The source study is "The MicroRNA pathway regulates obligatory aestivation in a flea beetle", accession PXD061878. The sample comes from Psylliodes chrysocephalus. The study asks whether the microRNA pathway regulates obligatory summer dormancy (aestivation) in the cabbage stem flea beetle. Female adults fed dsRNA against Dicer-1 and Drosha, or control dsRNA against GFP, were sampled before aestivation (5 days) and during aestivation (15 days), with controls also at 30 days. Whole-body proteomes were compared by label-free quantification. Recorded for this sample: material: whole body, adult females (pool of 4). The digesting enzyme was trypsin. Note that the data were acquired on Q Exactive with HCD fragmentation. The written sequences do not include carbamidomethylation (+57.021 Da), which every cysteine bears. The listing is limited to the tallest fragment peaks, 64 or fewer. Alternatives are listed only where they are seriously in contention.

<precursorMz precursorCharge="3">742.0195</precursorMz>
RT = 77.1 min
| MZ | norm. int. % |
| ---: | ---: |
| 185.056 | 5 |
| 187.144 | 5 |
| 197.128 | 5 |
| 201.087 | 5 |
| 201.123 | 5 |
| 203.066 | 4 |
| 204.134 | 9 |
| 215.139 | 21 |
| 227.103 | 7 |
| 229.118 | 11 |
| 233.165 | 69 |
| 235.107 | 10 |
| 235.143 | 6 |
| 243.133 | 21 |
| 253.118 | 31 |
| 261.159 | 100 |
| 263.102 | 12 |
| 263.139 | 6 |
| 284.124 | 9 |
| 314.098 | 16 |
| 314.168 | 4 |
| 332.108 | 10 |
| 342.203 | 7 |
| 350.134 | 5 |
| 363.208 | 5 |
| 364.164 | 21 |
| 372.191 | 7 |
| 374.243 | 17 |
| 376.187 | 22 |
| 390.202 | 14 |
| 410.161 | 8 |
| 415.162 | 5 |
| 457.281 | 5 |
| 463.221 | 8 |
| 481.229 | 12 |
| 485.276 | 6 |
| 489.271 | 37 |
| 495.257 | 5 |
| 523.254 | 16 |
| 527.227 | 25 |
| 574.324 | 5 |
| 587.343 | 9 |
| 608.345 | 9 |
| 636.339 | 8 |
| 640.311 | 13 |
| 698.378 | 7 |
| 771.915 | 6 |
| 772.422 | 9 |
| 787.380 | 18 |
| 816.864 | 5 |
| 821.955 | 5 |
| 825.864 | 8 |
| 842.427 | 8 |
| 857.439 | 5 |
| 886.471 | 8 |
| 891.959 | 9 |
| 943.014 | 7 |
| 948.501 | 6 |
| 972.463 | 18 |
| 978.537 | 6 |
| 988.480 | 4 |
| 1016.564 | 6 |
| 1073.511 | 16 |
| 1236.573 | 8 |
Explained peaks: y2 at 204.134, y3 at 364.164, y4 at 527.227, y5 at 640.311, y6 at 787.380, y8 at 972.463, y9 at 1073.511, y10 at 1236.573, y14^2 at 825.864, b2 at 243.133, b3 at 390.202, b5 at 574.324, b8 at 857.439, b9 at 988.480, y14-H2O^2 at 816.864, b3-H2O at 372.191, b4-H2O at 485.276, a2 at 215.139, PEG internal at 284.124, LFI internal at 374.243, PEGM internal at 415.162
Call: ELFIAPEGMYTGQFLYCGK (prob. 99%)
Modifications: only the fixed ones
Formula: C103H150N22O29S2
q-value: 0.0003
Protein's organism: Psylliodes chrysocephalus
Neutral mass: 2223.037 Da
Order not fixed by the main ion series: E1-L2, I4-A5, P6-G8, G12-Q13, G18-K19